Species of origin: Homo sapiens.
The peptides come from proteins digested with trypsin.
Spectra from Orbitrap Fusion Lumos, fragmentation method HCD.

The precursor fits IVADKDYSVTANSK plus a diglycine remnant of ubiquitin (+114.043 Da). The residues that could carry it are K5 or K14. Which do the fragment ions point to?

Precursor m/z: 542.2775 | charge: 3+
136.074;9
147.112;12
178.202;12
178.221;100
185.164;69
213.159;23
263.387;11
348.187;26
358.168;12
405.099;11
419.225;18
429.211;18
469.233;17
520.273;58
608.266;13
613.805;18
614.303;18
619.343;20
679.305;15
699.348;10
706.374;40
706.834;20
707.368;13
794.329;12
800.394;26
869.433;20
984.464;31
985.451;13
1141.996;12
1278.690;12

So it is K5: IVADK[+114.0429]DYSVTANSK. What is seen for y5 at 520.273, y7 at 706.374 and y9 at 984.464 fits K5 and does not fit K14.

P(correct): 99%
Explained peaks:
- 185.164: a2
- 520.273: y5
- 706.374: y7
- 984.464: y9
- 348.187: y3
- 213.159: b2
- 619.343: y6
- 706.834: y12++
- 869.433: y8
- 614.303: y10++ iso1
- 419.225: y4
- 613.805: y10++
- 429.211: internal ADK[+114.0429]
- 608.266: internal K[+114.0429]DYS
- 147.112: y1
- 136.074: Imm-Y